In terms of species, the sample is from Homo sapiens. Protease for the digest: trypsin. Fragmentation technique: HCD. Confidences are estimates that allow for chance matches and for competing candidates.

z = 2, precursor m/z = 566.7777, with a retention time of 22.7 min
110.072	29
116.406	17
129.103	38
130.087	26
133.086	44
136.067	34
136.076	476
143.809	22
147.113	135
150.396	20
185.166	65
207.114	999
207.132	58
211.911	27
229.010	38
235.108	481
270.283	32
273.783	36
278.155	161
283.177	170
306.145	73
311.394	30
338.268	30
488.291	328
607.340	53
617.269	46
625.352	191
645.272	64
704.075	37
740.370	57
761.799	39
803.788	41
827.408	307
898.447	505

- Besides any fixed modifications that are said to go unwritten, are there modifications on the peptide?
  Yes, namely deamidation on N5.

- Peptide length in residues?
  10 residues in total.

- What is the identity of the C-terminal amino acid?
  Lysine (K).

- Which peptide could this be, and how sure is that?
  AYASN[Deamidated]HPIMK, probability 99%

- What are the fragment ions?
  * 207.114 = a2
* 898.447 = y8
* 235.108 = b2
* 136.076 = imm. Y
* 488.291 = y4
* 827.408 = y7
* 625.352 = y5
* 278.155 = y2
* 147.113 = y1
* 306.145 = b3
* 645.272 = b6
* 740.370 = y6
* 617.269 = a6
* 129.103 = y1-H2O
* 110.072 = imm. H
* 130.087 = y1-NH3

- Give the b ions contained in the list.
  b2, b3 and b6.

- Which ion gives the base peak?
  The peak at m/z 207.114 is assigned to a2, which represents the first 2 residues (AY), charge 1+, minus CO.

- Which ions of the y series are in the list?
  y1, y2, y4, y5, y6, y7 and y8.